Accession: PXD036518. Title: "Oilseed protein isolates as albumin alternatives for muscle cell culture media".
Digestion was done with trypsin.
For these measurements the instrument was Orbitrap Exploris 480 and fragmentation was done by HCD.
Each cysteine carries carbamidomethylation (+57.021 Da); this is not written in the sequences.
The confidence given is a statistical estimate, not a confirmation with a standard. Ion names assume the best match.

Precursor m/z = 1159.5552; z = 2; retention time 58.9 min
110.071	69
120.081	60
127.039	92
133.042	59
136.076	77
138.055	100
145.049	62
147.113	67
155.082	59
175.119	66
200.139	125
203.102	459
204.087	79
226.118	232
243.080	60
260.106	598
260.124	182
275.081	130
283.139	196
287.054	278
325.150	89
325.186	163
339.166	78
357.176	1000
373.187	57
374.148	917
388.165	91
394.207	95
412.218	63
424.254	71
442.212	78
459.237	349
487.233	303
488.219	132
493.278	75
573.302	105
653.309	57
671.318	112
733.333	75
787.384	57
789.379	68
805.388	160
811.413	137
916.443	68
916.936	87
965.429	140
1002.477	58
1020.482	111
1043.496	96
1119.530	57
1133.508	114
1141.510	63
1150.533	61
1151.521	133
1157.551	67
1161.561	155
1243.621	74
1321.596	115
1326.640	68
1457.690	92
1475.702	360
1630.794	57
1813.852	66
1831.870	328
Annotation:
203.102: y2 +PS
260.124: y3 +G
357.176: y4 +P
488.219: y5 +M
789.379: y7 +K[Lactyl]T
1161.561: y10 +PFQ
1321.596: y11 +C
1831.870: y16
916.443: y16 2+
260.106: b2 +VC
374.148: b3 +N
487.233: b4 +I
811.413: b7 +PQV
1157.551: b10 +SVC
339.166: y4-H2O
1813.852: b15-NH3
459.237: a4
155.082: int. PG
226.118: int. PQ
275.081: int. CN
325.186: int. NIP
373.187: int. PFQ
388.165: int. CNI
412.218: int. PQVS
573.302: int. PFQK[Lactyl]
671.318: int. PQVSVC
805.388: int. PFQK[Lactyl]TM
120.081: Imm-F
133.042: Imm-C(cam)
Top hit: VCNIPQVSVCPFQK[Lactyl]TMPGPS, probability 55%
Precursor neutral mass: 2317.096 Da